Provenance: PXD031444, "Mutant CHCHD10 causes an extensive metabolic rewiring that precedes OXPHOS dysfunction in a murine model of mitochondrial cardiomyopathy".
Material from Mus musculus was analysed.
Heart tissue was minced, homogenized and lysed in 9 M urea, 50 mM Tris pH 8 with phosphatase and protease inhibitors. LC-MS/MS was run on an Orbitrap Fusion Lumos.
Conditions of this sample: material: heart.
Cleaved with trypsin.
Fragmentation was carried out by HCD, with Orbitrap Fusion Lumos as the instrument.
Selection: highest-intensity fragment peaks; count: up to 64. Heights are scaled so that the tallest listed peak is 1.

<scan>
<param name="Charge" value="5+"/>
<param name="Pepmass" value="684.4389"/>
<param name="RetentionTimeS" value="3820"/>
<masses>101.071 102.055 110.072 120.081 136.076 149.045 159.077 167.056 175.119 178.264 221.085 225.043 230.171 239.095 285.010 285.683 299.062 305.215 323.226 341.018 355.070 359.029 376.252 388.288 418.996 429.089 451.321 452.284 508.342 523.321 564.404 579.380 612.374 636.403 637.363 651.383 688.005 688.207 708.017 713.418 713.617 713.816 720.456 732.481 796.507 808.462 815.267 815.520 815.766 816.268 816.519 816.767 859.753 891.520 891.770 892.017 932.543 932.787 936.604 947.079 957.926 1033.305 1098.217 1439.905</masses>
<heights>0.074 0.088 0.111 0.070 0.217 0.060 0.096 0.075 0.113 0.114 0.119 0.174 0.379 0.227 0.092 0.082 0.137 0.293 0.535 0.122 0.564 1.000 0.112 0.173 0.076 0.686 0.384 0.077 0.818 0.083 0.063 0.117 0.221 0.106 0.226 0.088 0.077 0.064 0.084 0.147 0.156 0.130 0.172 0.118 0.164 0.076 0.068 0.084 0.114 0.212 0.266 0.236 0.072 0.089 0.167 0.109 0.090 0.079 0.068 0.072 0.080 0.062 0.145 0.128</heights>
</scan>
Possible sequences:
1) [+304.2071]-FANPGK[+304.2071]PILK[+304.2071]PNK[+304.2071]PLILANR: 90%
Molecular formula: C135[13C]28H273N33[15N]8O36; Calculated mass: 3417.1494 Da; Precursor error: +2.5 ppm; Share of listed intensity explained: 17%; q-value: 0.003
Marked peaks: imm F (120.08), y1 (175.12), intact tag (305.22), b1 (452.28), b2 (523.32), b6(2+) (612.37), b3 (637.36), y10(2+) (720.46), y14(3+) (732.48), y7 (796.51), y11(2+) (936.60), y14(2+) (1098.22), y10 (1439.91)